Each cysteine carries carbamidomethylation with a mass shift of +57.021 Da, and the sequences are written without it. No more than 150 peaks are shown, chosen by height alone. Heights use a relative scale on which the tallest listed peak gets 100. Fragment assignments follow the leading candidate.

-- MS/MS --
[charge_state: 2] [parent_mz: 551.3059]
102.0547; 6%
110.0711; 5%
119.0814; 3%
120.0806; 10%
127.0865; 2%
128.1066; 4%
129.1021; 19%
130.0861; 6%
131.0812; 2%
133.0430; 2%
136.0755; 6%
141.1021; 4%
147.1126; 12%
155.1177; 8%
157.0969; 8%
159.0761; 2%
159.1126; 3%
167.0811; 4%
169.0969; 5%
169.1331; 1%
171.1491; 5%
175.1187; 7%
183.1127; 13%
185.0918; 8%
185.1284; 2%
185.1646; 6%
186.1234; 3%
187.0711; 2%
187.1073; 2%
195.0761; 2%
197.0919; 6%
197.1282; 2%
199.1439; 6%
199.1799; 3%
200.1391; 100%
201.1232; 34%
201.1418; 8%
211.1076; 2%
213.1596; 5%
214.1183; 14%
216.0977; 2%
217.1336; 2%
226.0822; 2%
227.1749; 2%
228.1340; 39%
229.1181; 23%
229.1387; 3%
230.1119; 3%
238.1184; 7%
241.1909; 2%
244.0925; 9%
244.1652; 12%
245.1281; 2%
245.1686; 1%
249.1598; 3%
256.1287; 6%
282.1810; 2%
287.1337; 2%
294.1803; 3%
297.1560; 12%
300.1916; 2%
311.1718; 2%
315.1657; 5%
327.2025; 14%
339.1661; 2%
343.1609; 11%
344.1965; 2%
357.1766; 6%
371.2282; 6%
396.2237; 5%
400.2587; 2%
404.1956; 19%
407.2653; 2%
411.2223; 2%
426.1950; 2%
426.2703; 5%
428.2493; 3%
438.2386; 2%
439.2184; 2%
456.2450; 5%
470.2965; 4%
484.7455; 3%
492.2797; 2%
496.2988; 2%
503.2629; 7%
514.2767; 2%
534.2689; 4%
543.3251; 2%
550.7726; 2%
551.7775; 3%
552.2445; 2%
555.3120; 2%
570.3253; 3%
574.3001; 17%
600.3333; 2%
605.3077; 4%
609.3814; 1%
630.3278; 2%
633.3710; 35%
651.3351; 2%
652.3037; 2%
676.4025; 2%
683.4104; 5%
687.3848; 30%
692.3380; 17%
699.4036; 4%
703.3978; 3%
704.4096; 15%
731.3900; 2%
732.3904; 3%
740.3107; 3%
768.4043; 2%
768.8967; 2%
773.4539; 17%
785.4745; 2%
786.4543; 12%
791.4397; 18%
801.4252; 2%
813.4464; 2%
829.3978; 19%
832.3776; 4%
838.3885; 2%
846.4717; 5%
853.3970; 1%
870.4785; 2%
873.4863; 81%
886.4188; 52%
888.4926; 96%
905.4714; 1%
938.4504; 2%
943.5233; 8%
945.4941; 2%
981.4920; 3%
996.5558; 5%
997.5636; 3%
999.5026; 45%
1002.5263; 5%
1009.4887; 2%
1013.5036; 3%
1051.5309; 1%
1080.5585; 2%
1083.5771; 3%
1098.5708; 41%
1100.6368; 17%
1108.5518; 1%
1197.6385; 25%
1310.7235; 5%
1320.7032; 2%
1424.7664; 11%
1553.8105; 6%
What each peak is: 175.1187 [y1], 633.3710 [y5], 704.4096 [y6], 791.4397 [y7], 396.2237 [y7^2+], 888.4926 [y8], 1002.5263 [y9], 214.1183 [b2], 311.1718 [b3], 687.3848 [y6-NH3], 344.1965 [y6-NH3^2+], 870.4785 [y8-H2O], 197.0919 [b2-NH3], 186.1234 [a2], 238.1184 [internal-PSA-H2O], 256.1287 [internal-PSA], 357.1766 [internal-SAPT], 120.0806 [immonium F]
Leading candidate: VNPSAPTIFR
Conf.: 99%
Competing matches: n/a
Mods: none
Formula: C50H80N14O14
Error: -0.5 ppm
Matched intensity: 21%
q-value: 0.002
Measured neutral mass: 1100.597 Da

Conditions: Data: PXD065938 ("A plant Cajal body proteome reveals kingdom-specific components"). Sampled organism(s): Nicotiana benthamiana. Sample conditions: material: leaf nuclear fractions and isolated Cajal bodies; extract: fluorescence-activated sorted nuclei and particles, crosslink reversed; method: label-free, Orbitrap Exploris 480, top20 HCD; pooled peak list. Digestion of the proteins employed trypsin. Fragment m/z values are singly charged equivalents where a charge could be assigned, and as recorded otherwise.